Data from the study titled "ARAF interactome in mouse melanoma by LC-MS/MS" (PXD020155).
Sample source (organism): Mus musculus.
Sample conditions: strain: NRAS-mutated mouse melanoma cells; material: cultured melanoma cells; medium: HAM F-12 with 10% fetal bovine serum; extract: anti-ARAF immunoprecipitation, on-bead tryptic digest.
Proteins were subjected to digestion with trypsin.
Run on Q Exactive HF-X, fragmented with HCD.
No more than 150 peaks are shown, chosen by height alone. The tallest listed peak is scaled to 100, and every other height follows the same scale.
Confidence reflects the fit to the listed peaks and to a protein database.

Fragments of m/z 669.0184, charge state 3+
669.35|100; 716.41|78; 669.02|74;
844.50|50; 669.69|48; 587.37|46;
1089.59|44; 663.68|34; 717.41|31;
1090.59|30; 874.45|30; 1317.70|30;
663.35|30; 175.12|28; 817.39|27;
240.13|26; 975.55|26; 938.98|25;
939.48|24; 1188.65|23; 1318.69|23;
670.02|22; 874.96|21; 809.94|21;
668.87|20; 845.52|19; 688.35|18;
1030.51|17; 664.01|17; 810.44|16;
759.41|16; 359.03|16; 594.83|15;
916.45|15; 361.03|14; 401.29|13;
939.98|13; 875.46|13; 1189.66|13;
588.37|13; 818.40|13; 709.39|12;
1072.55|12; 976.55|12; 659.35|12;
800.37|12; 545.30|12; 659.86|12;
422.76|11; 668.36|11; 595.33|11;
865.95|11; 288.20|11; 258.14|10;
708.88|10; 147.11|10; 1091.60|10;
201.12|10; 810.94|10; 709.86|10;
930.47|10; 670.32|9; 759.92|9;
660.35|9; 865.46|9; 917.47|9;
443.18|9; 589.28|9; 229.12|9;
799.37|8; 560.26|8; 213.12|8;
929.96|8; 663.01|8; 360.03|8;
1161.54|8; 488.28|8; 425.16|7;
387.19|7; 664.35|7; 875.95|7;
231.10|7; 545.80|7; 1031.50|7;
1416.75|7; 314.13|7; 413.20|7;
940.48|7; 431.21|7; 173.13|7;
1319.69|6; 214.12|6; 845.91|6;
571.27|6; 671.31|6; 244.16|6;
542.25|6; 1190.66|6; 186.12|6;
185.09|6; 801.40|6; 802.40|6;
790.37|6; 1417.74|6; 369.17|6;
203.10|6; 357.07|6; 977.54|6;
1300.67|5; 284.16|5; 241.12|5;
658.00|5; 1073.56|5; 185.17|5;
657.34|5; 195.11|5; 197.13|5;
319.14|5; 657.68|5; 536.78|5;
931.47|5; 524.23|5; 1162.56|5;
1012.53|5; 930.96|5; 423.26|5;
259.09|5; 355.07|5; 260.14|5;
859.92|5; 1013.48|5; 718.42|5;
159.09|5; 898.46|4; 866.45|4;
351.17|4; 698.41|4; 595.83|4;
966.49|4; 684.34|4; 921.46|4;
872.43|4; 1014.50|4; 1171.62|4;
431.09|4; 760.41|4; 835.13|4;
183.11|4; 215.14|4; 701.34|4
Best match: KEETTVEVNMKEWILR [99%]
Modifications: none
Error: -0.8 ppm
Source protein: ATP-dependent RNA helicase DHX29 (Dhx29, Q6PGC1)
Species: Mus musculus
Measured neutral mass: 2004.033 Da
Residues the ladder does not order: none
Assigned peaks: imm W = 159.09, internal TV-28 = 173.13, y1 = 175.12, internal TV-18 = 183.11, b3-18^2 = 185.09, internal VN-28 = 186.12, internal TV = 201.12, internal TT = 203.10, internal VN = 214.12, internal VE = 229.12, internal ET = 231.10, b2-18 = 240.13, b2-17 = 241.12, b2 = 258.14, internal EE = 259.09, internal MK = 260.14, y2 = 288.20, b3-18 = 369.17, b3 = 387.19, y3 = 401.29, y6^2 = 422.76, y6^2+i = 423.26, internal ETTV = 431.21, y7^2 = 488.28, y8-17^2 = 536.78, y8^2 = 545.30, y8^2+i = 545.80, b5-18 = 571.27, y4 = 587.37, y4+i = 588.37, b5 = 589.28, y9^2 = 594.83, y9^2+i = 595.33, y9^2+2i = 595.83, y10^2 = 659.35, y10^2+i = 659.86, precursor-18^3 = 663.01, precursor-17^3 = 663.35, precursor-17^3+i = 663.68, precursor-17^3+2i = 664.01, precursor-17^3+3i = 664.35, precursor^3 = 669.02, precursor^3+i = 669.35, precursor^3+2i = 669.69, precursor^3+3i = 670.02, b6 = 688.35, y5-18 = 698.41, y11^2 = 708.88, y11^2+i = 709.39, y5 = 716.41, y5+i = 717.41, y5+2i = 718.42, y12^2 = 759.41, y12^2+i = 759.92, b7-18 = 799.37, b7-17 = 800.37, y13^2 = 809.94, y13^2+i = 810.44, y13^2+2i = 810.94, b7 = 817.39, b7+i = 818.40, y6 = 844.50, y6+i = 845.52, y14-18^2 = 865.46, y14-17^2 = 865.95, y14-17^2+i = 866.45, y14^2 = 874.45, y14^2+i = 874.96, y14^2+2i = 875.46, b8-18 = 898.46, y15-18^2 = 929.96, y15-18^2+i = 930.47, y15-18^2+2i = 930.96, y15-18^2+3i = 931.47, y15^2 = 938.98, y7 = 975.55, y7+i = 976.55, b9-17 = 1013.48, b9 = 1030.51, y8-17 = 1072.55, y8-17+i = 1073.56, y8 = 1089.59, y8+i = 1090.59, y8+2i = 1091.60, b10 = 1161.54, y9-17 = 1171.62, y9 = 1188.65, y9+i = 1189.66, y9+2i = 1190.66, y10-17 = 1300.67, y10 = 1317.70